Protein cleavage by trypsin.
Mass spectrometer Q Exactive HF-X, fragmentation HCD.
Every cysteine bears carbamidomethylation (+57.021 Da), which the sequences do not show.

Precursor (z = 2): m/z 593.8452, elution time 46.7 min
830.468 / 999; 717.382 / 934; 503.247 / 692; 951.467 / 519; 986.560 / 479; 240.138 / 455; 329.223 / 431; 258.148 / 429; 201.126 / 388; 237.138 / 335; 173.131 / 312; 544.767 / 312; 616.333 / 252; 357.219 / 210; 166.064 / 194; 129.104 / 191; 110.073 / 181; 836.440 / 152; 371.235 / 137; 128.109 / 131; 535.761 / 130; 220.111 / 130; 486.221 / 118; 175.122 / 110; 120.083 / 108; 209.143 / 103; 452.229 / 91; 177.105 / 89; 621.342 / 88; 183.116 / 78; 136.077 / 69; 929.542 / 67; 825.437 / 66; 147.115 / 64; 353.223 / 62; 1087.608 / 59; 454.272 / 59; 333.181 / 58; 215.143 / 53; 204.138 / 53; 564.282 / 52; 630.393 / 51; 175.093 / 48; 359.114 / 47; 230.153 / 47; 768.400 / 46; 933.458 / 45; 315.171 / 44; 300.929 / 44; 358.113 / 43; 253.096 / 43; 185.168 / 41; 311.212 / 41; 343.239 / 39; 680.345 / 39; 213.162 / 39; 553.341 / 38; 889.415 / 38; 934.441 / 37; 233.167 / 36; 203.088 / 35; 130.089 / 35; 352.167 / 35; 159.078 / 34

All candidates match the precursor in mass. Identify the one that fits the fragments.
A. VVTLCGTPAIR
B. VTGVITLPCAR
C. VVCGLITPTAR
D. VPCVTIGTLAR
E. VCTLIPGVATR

B

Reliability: almost certain, 99%
Peaks accounted for: internal-TG at 159.078 | a2 at 173.131 | y1 at 175.122 | b2-H2O at 183.116 | internal-VI-CO at 185.168 | b2 at 201.126 | internal-VI at 213.162 | internal-IT at 215.143 | a3 at 230.153 | b3-H2O at 240.138 | b3 at 258.148 | a4 at 329.223 | b4 at 357.219 | internal-TGVI at 371.235 | y4-NH3 at 486.221 | y4 at 503.247 | b6-H2O at 553.341 | y5 at 616.333 | y6 at 717.382 | y7 at 830.468 | y8 at 929.542 | y9 at 986.560 | y10 at 1087.608